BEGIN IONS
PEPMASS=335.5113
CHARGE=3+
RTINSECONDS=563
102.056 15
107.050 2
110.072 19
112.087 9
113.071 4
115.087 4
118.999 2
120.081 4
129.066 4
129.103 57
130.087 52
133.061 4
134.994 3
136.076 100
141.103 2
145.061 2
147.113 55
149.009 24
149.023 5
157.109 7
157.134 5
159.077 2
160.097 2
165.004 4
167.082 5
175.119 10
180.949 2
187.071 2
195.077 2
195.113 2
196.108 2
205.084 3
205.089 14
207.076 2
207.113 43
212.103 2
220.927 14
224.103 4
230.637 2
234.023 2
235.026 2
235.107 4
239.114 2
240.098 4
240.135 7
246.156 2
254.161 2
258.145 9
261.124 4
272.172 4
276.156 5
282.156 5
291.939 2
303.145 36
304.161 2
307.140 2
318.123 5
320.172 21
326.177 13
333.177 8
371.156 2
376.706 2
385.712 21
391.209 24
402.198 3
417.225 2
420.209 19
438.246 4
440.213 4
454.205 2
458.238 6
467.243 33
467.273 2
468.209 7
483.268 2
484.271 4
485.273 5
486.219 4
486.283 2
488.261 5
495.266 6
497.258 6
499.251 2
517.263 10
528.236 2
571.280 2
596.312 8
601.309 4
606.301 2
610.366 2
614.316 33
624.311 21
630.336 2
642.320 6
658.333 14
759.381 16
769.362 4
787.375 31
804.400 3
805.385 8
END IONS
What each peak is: 147.113 y1 | 276.156 y2 | 333.177 y3 | 420.209 y4 | 517.263 y5 | 614.316 y6 | 385.712 y7(2+) | 467.243 y8(2+) | 235.107 b2 | 391.209 b3 | 196.108 b3(2+) | 488.261 b4 | 129.103 y1-H2O | 130.087 y1-NH3 | 258.145 y2-H2O | 402.198 y4-H2O | 499.251 y5-H2O | 376.706 y7-H2O(2+) | 458.238 y8-H2O(2+) | 207.113 a2 | 145.061 internal SG | 159.077 internal GE-CO | 187.071 internal GE | 195.113 internal PP | 254.161 internal RP | 320.172 internal YR | 371.156 internal PSGE | 417.225 internal YRP | 438.246 internal RPPS | 468.209 internal PPSGE | 102.056 Imm-E | 112.087 Imm-R-NH3 | 136.076 Imm-Y
Likeliest peptide: AYRPPSGEK
Confidence: very strong, 99%
PTMs: none
Elemental formula: C44H69N13O14
Calculated monoisotopic mass: 1003.5087 Da
Explained intensity: 58%
Backbone bonds with an ion: 8 of 8
Taxon: Homo sapiens

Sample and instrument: Organism(s): Homo sapiens. Sample conditions: strain: U2OS; material: cells; method: Q Exactive HF; fraction: F1. Digestion was done with trypsin. The data were collected using HCD fragmentation.